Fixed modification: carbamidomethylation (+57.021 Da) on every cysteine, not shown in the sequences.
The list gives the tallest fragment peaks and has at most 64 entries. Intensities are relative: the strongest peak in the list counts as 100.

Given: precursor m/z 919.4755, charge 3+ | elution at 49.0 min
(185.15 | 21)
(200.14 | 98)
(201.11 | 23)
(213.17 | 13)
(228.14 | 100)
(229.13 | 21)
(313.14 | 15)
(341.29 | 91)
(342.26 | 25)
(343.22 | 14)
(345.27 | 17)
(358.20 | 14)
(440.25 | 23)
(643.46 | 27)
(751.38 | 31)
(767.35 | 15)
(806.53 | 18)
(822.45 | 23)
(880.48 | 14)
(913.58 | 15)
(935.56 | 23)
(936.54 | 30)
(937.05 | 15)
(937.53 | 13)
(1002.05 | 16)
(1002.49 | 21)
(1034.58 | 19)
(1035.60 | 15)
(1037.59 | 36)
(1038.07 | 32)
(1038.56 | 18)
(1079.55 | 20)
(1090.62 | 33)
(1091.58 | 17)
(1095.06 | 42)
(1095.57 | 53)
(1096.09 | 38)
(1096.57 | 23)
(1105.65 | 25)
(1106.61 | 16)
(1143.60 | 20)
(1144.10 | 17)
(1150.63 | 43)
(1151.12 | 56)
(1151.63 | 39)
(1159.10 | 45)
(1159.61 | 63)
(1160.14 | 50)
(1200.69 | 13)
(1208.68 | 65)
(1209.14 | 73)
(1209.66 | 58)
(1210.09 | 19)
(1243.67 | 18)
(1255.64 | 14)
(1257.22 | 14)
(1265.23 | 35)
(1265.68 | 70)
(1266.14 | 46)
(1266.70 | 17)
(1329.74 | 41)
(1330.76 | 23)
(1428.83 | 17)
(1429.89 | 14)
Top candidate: NILVQDAMNDTIVSHAVEYGQILGR
Confidence in the match: 0.99
Calculated monoisotopic mass: 2755.3963 Da
Intensity explained: 44%
Backbone bonds with an ion: 15 of 24
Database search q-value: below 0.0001
From protein: UPF0284 protein Nmar_0322 (Nmar_0322, A9A434)
Position in protein: 125-149
Precursor neutral mass: 2755.405 Da
Order taken from the database: N1-I2, N9-I12, S14-H15, G20-I22, L23-R25
Peak assignments:
(185.15 | 21) [n/a]
(200.14 | 98) [a2+]
(201.11 | 23) [n/a]
(213.17 | 13) [n/a]
(228.14 | 100) [b2+]
(229.13 | 21) [n/a]
(313.14 | 15) [a3+]
(341.29 | 91) [b3+]
(342.26 | 25) [n/a]
(343.22 | 14) [n/a]
(345.27 | 17) [y3+]
(358.20 | 14) [n/a]
(440.25 | 23) [b4+]
(643.46 | 27) [y6+]
(751.38 | 31) [n/a]
(767.35 | 15) [n/a]
(806.53 | 18) [y7+]
(822.45 | 23) [n/a]
(880.48 | 14) [n/a]
(913.58 | 15) [parent-H2O+++]
(935.56 | 23) [y8+]
(936.54 | 30) [y17++]
(937.05 | 15) [n/a]
(937.53 | 13) [n/a]
(1002.05 | 16) [n/a]
(1002.49 | 21) [y18++]
(1034.58 | 19) [y9+]
(1035.60 | 15) [y9+ isotope]
(1037.59 | 36) [y19++]
(1038.07 | 32) [n/a]
(1038.56 | 18) [n/a]
(1079.55 | 20) [n/a]
(1090.62 | 33) [n/a]
(1091.58 | 17) [n/a]
(1095.06 | 42) [y20++]
(1095.57 | 53) [n/a]
(1096.09 | 38) [n/a]
(1096.57 | 23) [n/a]
(1105.65 | 25) [y10+]
(1106.61 | 16) [y10+ isotope]
(1143.60 | 20) [n/a]
(1144.10 | 17) [n/a]
(1150.63 | 43) [n/a]
(1151.12 | 56) [n/a]
(1151.63 | 39) [n/a]
(1159.10 | 45) [y21++]
(1159.61 | 63) [n/a]
(1160.14 | 50) [n/a]
(1200.69 | 13) [n/a]
(1208.68 | 65) [y22++]
(1209.14 | 73) [n/a]
(1209.66 | 58) [n/a]
(1210.09 | 19) [n/a]
(1243.67 | 18) [n/a]
(1255.64 | 14) [n/a]
(1257.22 | 14) [n/a]
(1265.23 | 35) [y23++]
(1265.68 | 70) [n/a]
(1266.14 | 46) [n/a]
(1266.70 | 17) [n/a]
(1329.74 | 41) [y12+]
(1330.76 | 23) [y12+ isotope]
(1428.83 | 17) [y13+]
(1429.89 | 14) [y13+ isotope]

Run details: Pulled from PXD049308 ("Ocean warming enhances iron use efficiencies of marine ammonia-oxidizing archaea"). Biological source: Nitrosopumilus maritimus SCM1. Digestion was done with trypsin. Data were collected on Orbitrap Fusion. Fragment masses are of low resolution, good to about 0.5 m/z.